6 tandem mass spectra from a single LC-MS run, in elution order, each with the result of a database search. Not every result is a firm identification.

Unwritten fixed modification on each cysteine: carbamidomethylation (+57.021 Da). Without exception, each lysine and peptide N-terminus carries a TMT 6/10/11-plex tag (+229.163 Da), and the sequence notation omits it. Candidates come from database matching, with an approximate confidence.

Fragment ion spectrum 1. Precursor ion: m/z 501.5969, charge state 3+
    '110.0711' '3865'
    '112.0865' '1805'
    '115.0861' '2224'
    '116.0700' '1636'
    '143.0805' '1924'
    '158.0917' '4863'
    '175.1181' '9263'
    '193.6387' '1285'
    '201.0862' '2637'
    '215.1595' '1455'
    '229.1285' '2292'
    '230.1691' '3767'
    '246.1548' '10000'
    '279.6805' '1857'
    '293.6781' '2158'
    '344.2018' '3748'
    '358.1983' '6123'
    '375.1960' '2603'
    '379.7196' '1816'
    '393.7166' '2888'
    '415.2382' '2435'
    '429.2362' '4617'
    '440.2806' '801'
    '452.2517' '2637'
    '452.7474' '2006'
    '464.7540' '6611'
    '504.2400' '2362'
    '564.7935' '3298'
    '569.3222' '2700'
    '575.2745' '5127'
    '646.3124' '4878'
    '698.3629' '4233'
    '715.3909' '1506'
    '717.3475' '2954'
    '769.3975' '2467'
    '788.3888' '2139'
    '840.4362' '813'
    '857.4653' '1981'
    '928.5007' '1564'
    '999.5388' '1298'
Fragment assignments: 246.1548 [y_2]; 175.1181 [y_1]; 464.7540 [b_7^2]; 358.1983 [b_4^2]; 575.2745 [y_5]; 646.3124 [y_6]; 158.0917 [y_1-NH3]; 429.2362 [b_6^2]; 698.3629 [b_4-NH3]; 230.1691 [tag ion]; 564.7935 [b_9^2]; 717.3475 [y_7]; 393.7166 [b_5^2]; 569.3222 [b_3-NH3]; 201.0862 [int(AE)]; 375.1960 [y_3]; 769.3975 [b_5-NH3]; 504.2400 [y_4]; 229.1285 [y_2-NH3]; 115.0861 [int(AA-CO)]; 293.6781 [b_3^2]; 788.3888 [y_8]; 857.4653 [b_6]; 143.0805 [int(AA)]; 112.0865 [R-NH3 immonium]; 928.5007 [b_7]; 715.3909 [b_4]; 999.5388 [b_8]; 193.6387 [b_1^2]; 840.4362 [b_6-NH3]; 440.2806 [b_2-NH3]
Shortlist:
1. RAEEAAAAEEAR 99%
Elemental formula: C58[13C]4H104N19[15N]O23
Theoretical neutral mass: 1501.7688 Da

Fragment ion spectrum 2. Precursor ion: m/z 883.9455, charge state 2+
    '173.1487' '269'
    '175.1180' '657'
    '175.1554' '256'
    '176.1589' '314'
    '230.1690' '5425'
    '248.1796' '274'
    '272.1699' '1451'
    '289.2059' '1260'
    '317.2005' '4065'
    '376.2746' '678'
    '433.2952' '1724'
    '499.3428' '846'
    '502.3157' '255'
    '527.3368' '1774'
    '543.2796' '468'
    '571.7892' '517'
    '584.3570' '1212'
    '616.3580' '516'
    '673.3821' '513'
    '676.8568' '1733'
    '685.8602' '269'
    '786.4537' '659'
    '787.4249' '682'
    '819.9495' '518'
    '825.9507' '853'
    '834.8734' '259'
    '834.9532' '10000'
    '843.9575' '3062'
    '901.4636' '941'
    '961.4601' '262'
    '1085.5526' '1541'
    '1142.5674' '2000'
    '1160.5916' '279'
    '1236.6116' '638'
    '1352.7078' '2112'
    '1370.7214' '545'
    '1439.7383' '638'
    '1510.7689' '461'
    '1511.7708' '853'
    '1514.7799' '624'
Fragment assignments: 834.9532 [parent-H3PO4^2]; 230.1690 [tag ion]; 317.2005 [b_1]; 1352.7078 [y_15-H3PO4]; 1142.5674 [y_13-H3PO4]; 527.3368 [b_3]; 676.8568 [y_15-H3PO4^2]; 433.2952 [y_2]; 1085.5526 [y_12-H3PO4]; 289.2059 [a_1]; 584.3570 [b_4]; 901.4636 [y_10-H3PO4]; 499.3428 [a_3]; 787.4249 [y_8-H3PO4]; 376.2746 [y_1]; 1236.6116 [b_14-H3PO4]; 571.7892 [y_13-H3PO4^2]; 616.3580 [y_5-H3PO4]; 673.3821 [y_6-H3PO4]; 543.2796 [y_12-H3PO4^2]; 502.3157 [y_3-H3PO4]
Shortlist:
1. SPLGPSGGGGGGGS[Phospho]GK 99%
Elemental formula: C65[13C]8H122N19[15N]2O27P
Theoretical neutral mass: 1765.8766 Da

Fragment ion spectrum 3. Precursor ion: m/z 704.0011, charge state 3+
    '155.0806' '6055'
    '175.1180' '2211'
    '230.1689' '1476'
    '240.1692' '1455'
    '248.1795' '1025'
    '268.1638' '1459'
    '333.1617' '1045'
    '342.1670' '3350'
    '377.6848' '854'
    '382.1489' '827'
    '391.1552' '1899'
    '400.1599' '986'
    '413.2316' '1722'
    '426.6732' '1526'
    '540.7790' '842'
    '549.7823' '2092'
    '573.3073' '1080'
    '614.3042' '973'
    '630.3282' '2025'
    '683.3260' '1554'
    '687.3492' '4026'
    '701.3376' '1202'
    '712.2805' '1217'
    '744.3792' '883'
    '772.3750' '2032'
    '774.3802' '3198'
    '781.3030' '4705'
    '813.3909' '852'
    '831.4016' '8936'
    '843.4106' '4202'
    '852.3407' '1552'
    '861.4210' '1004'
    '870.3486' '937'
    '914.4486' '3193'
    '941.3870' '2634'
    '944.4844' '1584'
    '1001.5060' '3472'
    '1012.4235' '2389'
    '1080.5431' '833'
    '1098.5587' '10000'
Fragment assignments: 1098.5587 [y_14]; 831.4016 [y_11]; 155.0806 [int(PG)]; 781.3030 [b_7-H2O]; 843.4106 [b_9-H3PO4]; 687.3492 [y_9]; 1001.5060 [y_13]; 774.3802 [y_10]; 914.4486 [b_10-H3PO4]; 941.3870 [b_9]; 1012.4235 [b_10]; 175.1180 [y_1]; 549.7823 [y_14^2]; 772.3750 [b_8-H3PO4]; 630.3282 [y_8]; 413.2316 [b_3-H3PO4]; 944.4844 [y_12]; 852.3407 [b_8-H2O]; 230.1689 [tag ion]; 268.1638 [int(PGL)]; 712.2805 [b_6]; 701.3376 [b_7-H3PO4]; 573.3073 [y_7]; 614.3042 [b_6-H3PO4]; 870.3486 [b_8]; 813.3909 [y_11-H2O]; 540.7790 [y_14-H2O^2]; 1080.5431 [y_14-H2O]
Shortlist:
1. GGS[Phospho]GSGSAAAPGLGSGGGGGGGLR 85%
2. GGSGS[Phospho]GSAAAPGLGSGGGGGGGLR 10%
The site of the modification is ambiguous.
Elemental formula: C78[13C]4H138N28[15N]O34P
Theoretical neutral mass: 2108.9803 Da

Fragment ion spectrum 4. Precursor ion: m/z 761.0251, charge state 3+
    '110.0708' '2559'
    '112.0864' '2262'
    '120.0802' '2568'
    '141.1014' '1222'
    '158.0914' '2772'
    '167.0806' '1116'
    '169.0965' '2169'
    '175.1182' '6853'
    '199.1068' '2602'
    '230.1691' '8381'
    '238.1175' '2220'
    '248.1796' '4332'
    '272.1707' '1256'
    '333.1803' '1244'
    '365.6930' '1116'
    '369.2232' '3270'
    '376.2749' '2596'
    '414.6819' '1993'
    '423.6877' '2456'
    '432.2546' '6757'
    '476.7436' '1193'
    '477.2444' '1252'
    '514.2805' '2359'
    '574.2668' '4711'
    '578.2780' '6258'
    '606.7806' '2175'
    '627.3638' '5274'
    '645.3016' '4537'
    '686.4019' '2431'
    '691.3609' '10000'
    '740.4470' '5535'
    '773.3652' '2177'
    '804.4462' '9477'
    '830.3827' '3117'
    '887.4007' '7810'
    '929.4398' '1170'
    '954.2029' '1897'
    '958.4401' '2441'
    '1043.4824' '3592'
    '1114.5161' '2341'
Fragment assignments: 230.1691 [tag ion]; 175.1182 [y_1]; 432.2546 [y_4]; 1043.4824 [y_13]; 158.0914 [y_1-NH3]; 120.0802 [F immonium]; 110.0708 [H immonium]; 423.6877 [b_5-H2O^2]; 1114.5161 [y_14]; 112.0864 [R-NH3 immonium]; 333.1803 [b_4-H3PO4^2]; 929.4398 [y_11]
Shortlist:
1. HQS[Phospho]TTFGVAGGGGGGGPDGLSR 50%
2. HQST[Phospho]TFGVAGGGGGGGPDGLSR 40%
The site of the modification is ambiguous.

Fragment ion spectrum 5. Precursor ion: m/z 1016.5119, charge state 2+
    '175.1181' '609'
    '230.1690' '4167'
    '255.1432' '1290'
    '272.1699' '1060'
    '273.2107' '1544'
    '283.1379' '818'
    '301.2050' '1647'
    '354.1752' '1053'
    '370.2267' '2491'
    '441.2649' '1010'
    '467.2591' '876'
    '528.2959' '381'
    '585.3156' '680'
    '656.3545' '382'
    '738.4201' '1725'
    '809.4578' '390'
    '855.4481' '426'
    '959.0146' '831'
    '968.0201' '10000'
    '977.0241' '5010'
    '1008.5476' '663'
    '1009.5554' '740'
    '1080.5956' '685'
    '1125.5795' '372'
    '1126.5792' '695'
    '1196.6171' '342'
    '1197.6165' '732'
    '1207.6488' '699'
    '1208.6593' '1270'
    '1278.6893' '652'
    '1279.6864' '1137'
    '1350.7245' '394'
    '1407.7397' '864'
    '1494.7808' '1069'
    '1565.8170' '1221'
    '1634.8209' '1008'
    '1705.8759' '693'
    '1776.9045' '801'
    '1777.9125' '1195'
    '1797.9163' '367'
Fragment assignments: 230.1690 [tag ion]; 370.2267 [b_2-H3PO4]; 738.4201 [y_8]; 301.2050 [b_1]; 273.2107 [a_1]; 255.1432 [y_2-NH3]; 272.1699 [y_2]; 354.1752 [int(PGGAA)]; 441.2649 [b_3-H3PO4]; 467.2591 [int(PGGAAL)]; 283.1379 [int(APGG)]; 1009.5554 [y_12 M+1]; 1207.6488 [y_15]; 585.3156 [b_5-H3PO4]; 1008.5476 [y_12]; 1278.6893 [y_16]; 175.1181 [y_1]; 855.4481 [b_9-H3PO4]; 809.4578 [y_9]; 656.3545 [b_6-H3PO4]; 528.2959 [b_4-H3PO4]; 1125.5795 [b_13-H3PO4]; 1196.6171 [b_14-H3PO4]
Shortlist:
1. AS[Phospho]ASGAAGAAGAAAPGGAALPR 95%
Elemental formula: C79[13C]4H140N26[15N]O30P
Theoretical neutral mass: 2031.0102 Da

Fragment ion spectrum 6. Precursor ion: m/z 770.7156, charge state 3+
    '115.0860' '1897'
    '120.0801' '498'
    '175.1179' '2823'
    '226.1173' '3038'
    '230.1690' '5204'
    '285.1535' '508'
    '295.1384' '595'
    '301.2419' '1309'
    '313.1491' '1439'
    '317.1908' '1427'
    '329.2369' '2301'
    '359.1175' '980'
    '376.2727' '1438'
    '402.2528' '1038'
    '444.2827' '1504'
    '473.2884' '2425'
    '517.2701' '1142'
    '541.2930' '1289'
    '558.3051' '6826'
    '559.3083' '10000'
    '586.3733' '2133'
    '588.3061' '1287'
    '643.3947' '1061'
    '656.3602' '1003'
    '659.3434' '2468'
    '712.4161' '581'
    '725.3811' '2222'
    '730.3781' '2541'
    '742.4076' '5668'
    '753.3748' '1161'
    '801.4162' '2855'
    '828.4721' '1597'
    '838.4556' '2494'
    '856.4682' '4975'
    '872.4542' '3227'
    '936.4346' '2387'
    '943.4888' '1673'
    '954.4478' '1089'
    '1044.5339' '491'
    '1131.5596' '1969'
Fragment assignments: 230.1690 [tag ion]; 856.4682 [b_8-H3PO4]; 872.4542 [y_10]; 226.1173 [int(PQ)]; 801.4162 [y_9]; 175.1179 [y_1]; 730.3781 [y_8]; 659.3434 [y_7]; 473.2884 [b_3]; 936.4346 [b_8-H2O]; 586.3733 [b_4]; 1131.5596 [y_13]; 943.4888 [y_11]; 313.1491 [int(SPQ)]; 317.1908 [y_3]; 588.3061 [y_6]; 517.2701 [y_5]; 954.4478 [b_8]; 643.3947 [b_5]; 402.2528 [b_2]; 295.1384 [int(SPQ-H2O)]; 712.4161 [b_6-H3PO4]; 285.1535 [int(AAAA)]; 1044.5339 [y_12]
Shortlist:
1. TAALGS[Phospho]GSPQSTAAAAAAAEAAR 85%
2. TAALGSGS[Phospho]PQSTAAAAAAAEAAR 15%
The site of the modification is ambiguous.
Elemental formula: C89[13C]4H158N28[15N]O37P
Theoretical neutral mass: 2309.1216 Da

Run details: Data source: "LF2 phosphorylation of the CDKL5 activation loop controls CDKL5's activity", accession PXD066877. The sample was prepared from Chlamydomonas reinhardtii. The sample: method: TMT 6-plex, Q Exactive Plus. For digestion, trypsin was used. For these spectra the fragmentation method was HCD.